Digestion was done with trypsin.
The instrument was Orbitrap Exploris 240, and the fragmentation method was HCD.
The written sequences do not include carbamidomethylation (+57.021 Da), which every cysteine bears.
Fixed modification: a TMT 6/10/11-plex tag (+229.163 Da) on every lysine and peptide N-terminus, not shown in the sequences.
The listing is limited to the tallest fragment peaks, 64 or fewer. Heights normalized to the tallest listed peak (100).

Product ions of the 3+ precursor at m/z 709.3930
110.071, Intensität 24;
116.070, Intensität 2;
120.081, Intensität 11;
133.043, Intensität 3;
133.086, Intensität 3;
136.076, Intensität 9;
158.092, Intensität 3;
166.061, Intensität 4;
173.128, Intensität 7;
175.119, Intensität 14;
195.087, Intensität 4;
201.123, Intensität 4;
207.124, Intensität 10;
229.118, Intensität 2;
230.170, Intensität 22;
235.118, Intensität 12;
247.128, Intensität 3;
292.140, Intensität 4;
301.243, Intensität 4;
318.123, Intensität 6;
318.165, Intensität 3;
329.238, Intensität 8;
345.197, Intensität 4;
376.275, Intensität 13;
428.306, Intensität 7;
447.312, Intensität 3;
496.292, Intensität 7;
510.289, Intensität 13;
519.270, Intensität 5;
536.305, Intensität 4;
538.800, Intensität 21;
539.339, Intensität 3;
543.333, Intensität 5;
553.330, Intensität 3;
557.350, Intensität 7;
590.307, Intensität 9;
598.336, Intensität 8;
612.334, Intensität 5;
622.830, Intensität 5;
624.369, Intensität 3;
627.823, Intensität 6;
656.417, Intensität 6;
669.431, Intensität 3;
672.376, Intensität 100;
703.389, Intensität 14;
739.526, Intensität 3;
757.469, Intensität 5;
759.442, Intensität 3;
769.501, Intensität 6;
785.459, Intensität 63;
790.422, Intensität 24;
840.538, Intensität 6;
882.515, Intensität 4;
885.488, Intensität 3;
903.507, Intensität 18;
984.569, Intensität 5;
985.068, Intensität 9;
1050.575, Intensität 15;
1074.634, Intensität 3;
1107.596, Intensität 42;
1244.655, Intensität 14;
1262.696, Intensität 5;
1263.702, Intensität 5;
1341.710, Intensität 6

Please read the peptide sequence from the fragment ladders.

The neutral mass of the precursor (m/z 709.3930, 3+) is 2125.157 Da.

The y ions, taken from the C-terminus, build up from water plus a proton (19.018):
y1 175.119: +156.101 = R
y ion 519.270: +344.151 = an open gap
y ion 590.307: +71.037 = A
y ion 703.389: +113.082 = L/I
y ion 790.422: +87.033 = S
y ion 903.507: +113.085 = L/I
y ion 1050.575: +147.068 = F
y ion 1107.596: +57.021 = G
y ion 1244.655: +137.059 = H
y ion 1341.710: +97.055 = P
MH+ minus the last y ion: 784.45 = an open gap

Take a proton (1.007) as the start and read the b series from the N-terminus:
b1 329.238: +328.231 = V with the terminal +229.16
b2 428.306: +99.068 = V
b3 557.350: +129.044 = E
b4 672.376: +115.026 = D
b5 785.459: +113.083 = L/I
b6 882.515: +97.056 = P

Result: VVEDLPHGFLSLA{344.151}R, incomplete where a mass is shown. Leu and Ile weigh the same, so both are written L.

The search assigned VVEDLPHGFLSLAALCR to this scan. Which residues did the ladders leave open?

344.151: ALC(cam), 344.152 by calculation
The whole peptide comes to 2125.156 Da, against 2125.157 measured.

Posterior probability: 0.99
Explained peaks:
ion	m/z
b4	672.376
b5	785.459
y10	1107.596
y7	790.422
imm H	110.071
cleaved tag	230.170
b8^2	538.800
y8	903.507
y9	1050.575
y6	703.389
y1	175.119
y11	1244.655
b7^2	510.289
internal PH	235.118
imm F	120.081
internal PH-CO	207.124
y5	590.307
b1	329.238
b3	557.350
internal LS-CO	173.128
b2	428.306
y2-NH3	318.123
y12	1341.710
a5	757.469
y4	519.270
y11^2	622.830
b9^2	612.334
internal LS	201.123
a1	301.243
internal HG	195.087
internal PHG	292.140
b6	882.515
imm C(cam)	133.043
b3-H2O	539.339
y8-H2O	885.488
y1-NH3	158.092
internal VE	229.118